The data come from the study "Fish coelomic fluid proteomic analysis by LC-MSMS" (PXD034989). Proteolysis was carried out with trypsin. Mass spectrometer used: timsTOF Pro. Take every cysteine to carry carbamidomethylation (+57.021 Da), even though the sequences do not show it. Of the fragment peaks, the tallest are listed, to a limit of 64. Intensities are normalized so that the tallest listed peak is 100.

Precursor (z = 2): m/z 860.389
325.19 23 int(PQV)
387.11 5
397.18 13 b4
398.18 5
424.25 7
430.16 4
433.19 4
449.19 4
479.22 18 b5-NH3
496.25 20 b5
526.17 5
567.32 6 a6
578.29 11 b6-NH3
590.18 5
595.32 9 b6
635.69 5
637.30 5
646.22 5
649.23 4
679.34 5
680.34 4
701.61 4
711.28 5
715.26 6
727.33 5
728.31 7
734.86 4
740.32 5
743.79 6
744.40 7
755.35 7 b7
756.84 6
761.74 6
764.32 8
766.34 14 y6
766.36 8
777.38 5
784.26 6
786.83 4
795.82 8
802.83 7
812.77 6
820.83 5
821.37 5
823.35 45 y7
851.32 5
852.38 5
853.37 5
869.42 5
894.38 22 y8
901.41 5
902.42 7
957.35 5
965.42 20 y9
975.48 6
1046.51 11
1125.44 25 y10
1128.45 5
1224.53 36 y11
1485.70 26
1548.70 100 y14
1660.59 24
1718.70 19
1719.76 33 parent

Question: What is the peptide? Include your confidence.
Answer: GNPQVVCAAGGM[Oxidation]WNSR
Conf.: very high

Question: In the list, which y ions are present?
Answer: y6, y7, y8, y9, y10, y11 and y14.